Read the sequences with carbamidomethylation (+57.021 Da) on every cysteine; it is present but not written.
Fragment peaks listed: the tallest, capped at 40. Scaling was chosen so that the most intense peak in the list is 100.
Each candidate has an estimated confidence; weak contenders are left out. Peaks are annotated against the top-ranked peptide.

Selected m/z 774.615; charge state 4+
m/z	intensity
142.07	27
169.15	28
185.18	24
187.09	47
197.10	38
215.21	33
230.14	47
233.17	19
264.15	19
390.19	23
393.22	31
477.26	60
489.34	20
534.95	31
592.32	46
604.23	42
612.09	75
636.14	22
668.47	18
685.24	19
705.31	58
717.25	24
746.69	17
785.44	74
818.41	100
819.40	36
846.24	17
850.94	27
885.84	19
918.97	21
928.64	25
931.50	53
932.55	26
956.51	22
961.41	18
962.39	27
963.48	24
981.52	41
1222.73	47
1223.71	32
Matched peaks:
- y4, 390.19
- y5 +S, 477.26
- y6 +D, 592.32
- y7 +L, 705.31
- y8 +L, 818.41
- y9 +L, 931.50
- y10++ +H, 534.95
- y12 +PG, 1222.73
- y12++, 612.09
- y13++ +L, 668.47
- y14+++ +E, 489.34
- y26+++, 961.41
- b2 +LT, 215.21
- b2-H2O, 197.10
- a2, 187.09
- b16-H2O++ or y26-H3PO4+++, 928.64
- y8 iso1, 819.40
- y9 iso1, 932.55
- y12 iso1, 1223.71
Possible sequences:
#1 LTESTVNHTNHS[+79.9663]DDELPGHLLLDSGASR (confidence 0.60)
#2 LTESTVNHT[+79.9663]NHSDDELPGHLLLDSGASR (confidence 0.20)

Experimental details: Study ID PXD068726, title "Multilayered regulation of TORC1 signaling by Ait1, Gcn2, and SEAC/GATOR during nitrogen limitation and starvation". Sample species: Saccharomyces cerevisiae. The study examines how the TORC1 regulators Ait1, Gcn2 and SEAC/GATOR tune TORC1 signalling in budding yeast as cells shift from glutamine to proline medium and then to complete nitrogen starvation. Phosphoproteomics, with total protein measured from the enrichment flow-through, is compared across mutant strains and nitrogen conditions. Proteins were subjected to digestion with trypsin. Recorded on Orbitrap Fusion Lumos. MS2 resolution: low (0.5 m/z tolerance).